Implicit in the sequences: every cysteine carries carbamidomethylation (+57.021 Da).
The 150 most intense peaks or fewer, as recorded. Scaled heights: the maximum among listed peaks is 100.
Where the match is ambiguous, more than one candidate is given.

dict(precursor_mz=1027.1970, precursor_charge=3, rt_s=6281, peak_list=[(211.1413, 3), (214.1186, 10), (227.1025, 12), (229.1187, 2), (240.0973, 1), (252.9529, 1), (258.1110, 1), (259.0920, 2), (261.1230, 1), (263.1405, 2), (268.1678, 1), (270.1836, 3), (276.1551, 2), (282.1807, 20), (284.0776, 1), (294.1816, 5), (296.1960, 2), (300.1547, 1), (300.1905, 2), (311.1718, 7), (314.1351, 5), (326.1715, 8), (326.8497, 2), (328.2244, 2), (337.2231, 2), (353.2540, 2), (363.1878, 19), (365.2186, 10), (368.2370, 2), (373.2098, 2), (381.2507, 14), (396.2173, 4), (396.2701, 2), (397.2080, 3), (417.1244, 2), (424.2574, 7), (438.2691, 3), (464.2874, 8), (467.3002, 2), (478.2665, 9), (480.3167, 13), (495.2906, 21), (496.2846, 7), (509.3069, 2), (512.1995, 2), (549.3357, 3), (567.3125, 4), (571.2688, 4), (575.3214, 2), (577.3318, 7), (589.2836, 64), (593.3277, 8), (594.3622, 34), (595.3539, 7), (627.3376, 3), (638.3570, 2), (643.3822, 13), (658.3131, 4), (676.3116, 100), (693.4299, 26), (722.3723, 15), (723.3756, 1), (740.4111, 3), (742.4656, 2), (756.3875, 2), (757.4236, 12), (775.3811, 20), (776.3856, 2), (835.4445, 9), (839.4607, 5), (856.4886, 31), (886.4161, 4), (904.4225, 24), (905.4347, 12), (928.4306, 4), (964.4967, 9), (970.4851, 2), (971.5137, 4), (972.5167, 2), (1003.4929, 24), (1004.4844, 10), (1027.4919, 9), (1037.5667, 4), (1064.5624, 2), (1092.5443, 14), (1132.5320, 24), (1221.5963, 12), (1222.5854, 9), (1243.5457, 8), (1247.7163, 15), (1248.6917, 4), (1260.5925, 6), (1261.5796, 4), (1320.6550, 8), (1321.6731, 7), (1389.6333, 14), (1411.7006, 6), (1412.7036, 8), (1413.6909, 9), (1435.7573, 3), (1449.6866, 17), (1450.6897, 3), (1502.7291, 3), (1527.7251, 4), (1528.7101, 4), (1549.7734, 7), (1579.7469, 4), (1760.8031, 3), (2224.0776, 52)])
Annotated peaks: 276.1551 y2 +EK, 363.1878 y3 +S, 589.2836 y5 +PE, 676.3116 y6 +S, 775.3811 y7 +V, 904.4225 y8 +E, 1003.4929 y9 +V, 1132.5320 y10 +E, 1260.5925 y11 +Q, 1389.6333 y12 +E, 1502.7291 y13 +L, 1760.8031 y15 +EE, 2224.0776 y20, 214.1186 b2 +VN, 311.1718 b3 +P, 424.2574 b4 +I, 495.2906 b5 +A, 594.3622 b6 +V, 693.4299 b7 +V, 856.4886 b8 +Y, 571.2688 y5-18, 658.3131 y6-18, 886.4161 y8-18, 478.2665 b5-17, 577.3318 b6-17, 839.4607 b8-17, 467.3002 a5, 227.1025 int(PE), 229.1187 int(VE), 259.0920 int(EE), 261.1230 int(YP), 263.1405 int(VY), 282.1807 int(PIA), 294.1816 int(PPV), 300.1547 int(AVE), 314.1351 int(SPE), 365.2186 int(PPVA), 381.2507 int(PIAV), 464.2874 int(PPVAV), 480.3167 int(PIAVV), 593.3277 int(PPVAVE), 643.3822 int(PIAVVY), 776.3856 y7 isotope
Peptide: VNPIAVVYPPVAVEELEQEVEVSPESEK [99%]
Modifications: none; Error: +1.4 ppm; Explained intensity: 66%; Bonds covered: 19 of 27; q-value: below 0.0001; Protein's organism: Sordaria macrospora; Stretches of unproven order: V1-N2, P9-V13, P24-E25, E27-K28

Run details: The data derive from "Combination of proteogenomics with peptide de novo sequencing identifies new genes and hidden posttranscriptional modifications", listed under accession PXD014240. Species of origin: Sordaria macrospora. Sample conditions: strain: R19027 (wild type); genotype: wild type; genome: PRJNA391581; material: mycelium; time: 7 days; medium: BMM liquid medium; method: trypsin digestion, pH 8. Protease: trypsin.